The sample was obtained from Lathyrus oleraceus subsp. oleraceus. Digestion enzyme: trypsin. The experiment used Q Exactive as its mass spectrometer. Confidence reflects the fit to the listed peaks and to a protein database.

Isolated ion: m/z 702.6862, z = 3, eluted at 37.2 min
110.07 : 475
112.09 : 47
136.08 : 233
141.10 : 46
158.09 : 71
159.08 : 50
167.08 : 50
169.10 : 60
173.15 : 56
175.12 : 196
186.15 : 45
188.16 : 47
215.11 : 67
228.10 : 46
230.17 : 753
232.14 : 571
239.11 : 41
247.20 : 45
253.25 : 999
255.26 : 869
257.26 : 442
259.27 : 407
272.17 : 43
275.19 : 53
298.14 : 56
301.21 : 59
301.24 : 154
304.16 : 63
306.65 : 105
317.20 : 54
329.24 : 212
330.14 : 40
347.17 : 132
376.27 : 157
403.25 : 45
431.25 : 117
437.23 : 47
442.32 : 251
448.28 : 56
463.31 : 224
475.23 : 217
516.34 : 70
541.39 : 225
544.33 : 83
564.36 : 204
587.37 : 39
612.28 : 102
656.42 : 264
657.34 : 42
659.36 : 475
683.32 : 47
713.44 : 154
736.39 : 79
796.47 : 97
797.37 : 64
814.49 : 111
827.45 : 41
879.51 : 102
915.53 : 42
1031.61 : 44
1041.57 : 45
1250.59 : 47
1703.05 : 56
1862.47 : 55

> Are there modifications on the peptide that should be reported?
Modified: yes (a TMT 6/10/11-plex tag on the N-terminus and deamidation on N17).

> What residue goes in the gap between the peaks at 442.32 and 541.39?
With a residue mass of 99.07, valine (V) matches the gap of 99.07.

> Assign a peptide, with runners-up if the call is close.
[TMT6plex]-VLVDGTTGSSYNAHGAN[Deamidated]GR
Posterior probability: 0.99
Other possibilities: none

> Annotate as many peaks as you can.
imm(H) at 110.07 | imm(R-NH3) at 112.09 | imm(Y) at 136.08 | y1-NH3 at 158.09 | y1 at 175.12 | y2-NH3 at 215.11 | cleaved tag at 230.17 | y2 at 232.14 | a1 at 301.24 | y6²⁺ at 306.65 | b1 at 329.24 | y3-NH3 at 330.14 | y3 at 347.17 | b2 at 442.32 | y5 at 475.23 | b3 at 541.39 | y6 at 612.28 | b4 at 656.42 | y7 at 683.32 | b5 at 713.44 | b6-H2O at 796.47 | y8 at 797.37 | b6 at 814.49 | b7 at 915.53 | b9-H2O at 1041.57

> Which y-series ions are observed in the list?
y1, y2, y3, y5, y6, y7 and y8.